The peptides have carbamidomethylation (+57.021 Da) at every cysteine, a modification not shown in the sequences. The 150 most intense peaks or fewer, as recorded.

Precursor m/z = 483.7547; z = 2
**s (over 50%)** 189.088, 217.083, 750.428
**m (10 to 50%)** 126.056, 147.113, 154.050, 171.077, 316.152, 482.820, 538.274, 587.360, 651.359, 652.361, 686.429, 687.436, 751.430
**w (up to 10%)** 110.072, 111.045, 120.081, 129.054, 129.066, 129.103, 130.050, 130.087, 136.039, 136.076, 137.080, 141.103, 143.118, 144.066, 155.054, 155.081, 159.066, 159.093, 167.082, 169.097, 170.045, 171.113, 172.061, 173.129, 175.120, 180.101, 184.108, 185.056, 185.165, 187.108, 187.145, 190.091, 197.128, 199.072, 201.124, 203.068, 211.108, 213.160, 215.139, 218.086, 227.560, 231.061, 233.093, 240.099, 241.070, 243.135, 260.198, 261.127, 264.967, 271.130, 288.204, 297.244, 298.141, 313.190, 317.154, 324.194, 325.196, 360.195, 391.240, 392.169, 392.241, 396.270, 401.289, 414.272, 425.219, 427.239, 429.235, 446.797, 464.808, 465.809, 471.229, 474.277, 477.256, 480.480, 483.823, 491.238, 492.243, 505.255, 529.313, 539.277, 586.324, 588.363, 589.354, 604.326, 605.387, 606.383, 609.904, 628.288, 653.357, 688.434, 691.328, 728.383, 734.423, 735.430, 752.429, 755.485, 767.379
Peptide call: SEVLM(ox)MIK
Assignment confidence: highly likely
Mods: oxidation on M5
Chemical formula: C41H75N9O13S2
Monoisotopic mass: 965.4926 Da
Cleavages seen: 6 of 7
Measured neutral mass: 965.495 Da
Residues the ladder does not order: S1-E2
Matched peaks:
y1-18: 129.103
y1-17: 130.087
y1: 147.113
int VL-28: 185.165
a2: 189.088
a2 isotope: 190.091
b2-18: 199.072
int VL: 213.160
b2: 217.083
b2 isotope: 218.086
y2: 260.198
y4-17^2+: 261.127
b3-18: 298.141
b3: 316.152
b3 isotope: 317.154
int VLM(ox): 360.195
y3: 391.240
int LM(ox)M: 392.169
y3 isotope: 392.241
b4: 429.235
y4-64: 474.277
int VLM(ox)M: 491.238
int VLM(ox)M isotope: 492.243
int LM(ox)MI: 505.255
y4: 538.274
y4 isotope: 539.277
y5-64: 587.360
y5-64 isotope: 588.363
y5: 651.359
y5 isotope: 652.361
y6-64: 686.429
y6-64 isotope: 687.436
y6-64 2nd isotope: 688.434
y6: 750.428
y6 isotope: 751.430
y6 2nd isotope: 752.429

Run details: Derived from Homo sapiens. Fragmentation used: HCD.